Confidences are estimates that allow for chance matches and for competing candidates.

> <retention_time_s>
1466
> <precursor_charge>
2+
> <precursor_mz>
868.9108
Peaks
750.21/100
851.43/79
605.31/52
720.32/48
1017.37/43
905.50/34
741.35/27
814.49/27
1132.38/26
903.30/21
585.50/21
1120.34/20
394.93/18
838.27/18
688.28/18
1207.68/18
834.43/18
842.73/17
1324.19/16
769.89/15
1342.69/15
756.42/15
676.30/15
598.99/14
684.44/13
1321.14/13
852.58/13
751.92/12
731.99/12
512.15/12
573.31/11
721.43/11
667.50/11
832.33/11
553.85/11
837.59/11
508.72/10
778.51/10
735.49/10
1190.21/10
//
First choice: ASEEISSQANDPIRGY
Certainty: 0.99
Mods: none; Precursor mass error: +3.3 ppm; Bonds covered: 9 of 15; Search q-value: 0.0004; Specificity: one end was not made by the enzyme; Order not shown by the fragments: A1-I5, S7-Q8, P12-I13
Matched peaks: 394.93 is y3, 605.31 is y5, 720.32 is y6, 834.43 is y7, 905.50 is y8, 1120.34 is y10, 1207.68 is y11, 832.33 is b8, 903.30 is b9, 1017.37 is b10, 1132.38 is b11, 1342.69 is b13, 750.21 is b14++, 778.51 is b15++, 512.15 is b5-H2O, 676.30 is a7, 721.43 is y6 M+1

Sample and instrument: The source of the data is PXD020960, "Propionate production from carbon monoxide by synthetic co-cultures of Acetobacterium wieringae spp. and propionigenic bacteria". Species in the dataset: Acetobacterium wieringae and Anaerotignum neopropionicum DSM 3847. Sample conditions: strain: Acetobacterium wieringae strain JM + Anaerotignum neopropionicum DSM 3847; material: cell pellet; treatment: carbon monoxide with 20 mM acetate; medium: basal medium with 1 mM formate, 0.1 g/L yeast extract, 20 mM acetate, CO/N2/CO2 (50:30:20) headspace; time: day 15; extract: SDS lysate, in-gel trypsin digest; fraction: gel slice 1. The enzyme used for digestion was trypsin. Fragmentation: CID; instrument: LTQ Orbitrap. Low-resolution MS/MS; allow 0.5 m/z on fragment masses.